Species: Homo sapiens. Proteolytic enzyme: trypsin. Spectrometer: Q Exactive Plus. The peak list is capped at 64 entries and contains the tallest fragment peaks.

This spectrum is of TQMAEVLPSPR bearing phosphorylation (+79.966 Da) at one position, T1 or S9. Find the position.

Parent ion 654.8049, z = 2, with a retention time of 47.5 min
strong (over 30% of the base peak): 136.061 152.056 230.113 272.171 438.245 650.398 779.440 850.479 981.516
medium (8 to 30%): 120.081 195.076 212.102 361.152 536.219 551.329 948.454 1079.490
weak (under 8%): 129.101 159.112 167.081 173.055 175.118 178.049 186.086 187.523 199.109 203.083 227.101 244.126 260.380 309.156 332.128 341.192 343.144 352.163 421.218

The site is S9, and the peptide is written TQMAEVLPS[Phospho]PR. Agreement with b2 at 230.113, y4 at 536.219 and y9 at 1079.490 is found for S9 but not for T1.

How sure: 99%
Fragment assignments: 175.118 y1 | 203.083 internal MA | 212.102 b2-H2O | 230.113 b2 | 272.171 y2 | 332.128 internal MAE | 341.192 y3-H3PO4 | 343.144 b3-H2O | 361.152 b3 | 438.245 y4-H3PO4 | 536.219 y4 | 551.329 y5-H3PO4 | 650.398 y6-H3PO4 | 779.440 y7-H3PO4 | 850.479 y8-H3PO4 | 948.454 y8 | 981.516 y9-H3PO4 | 1079.490 y9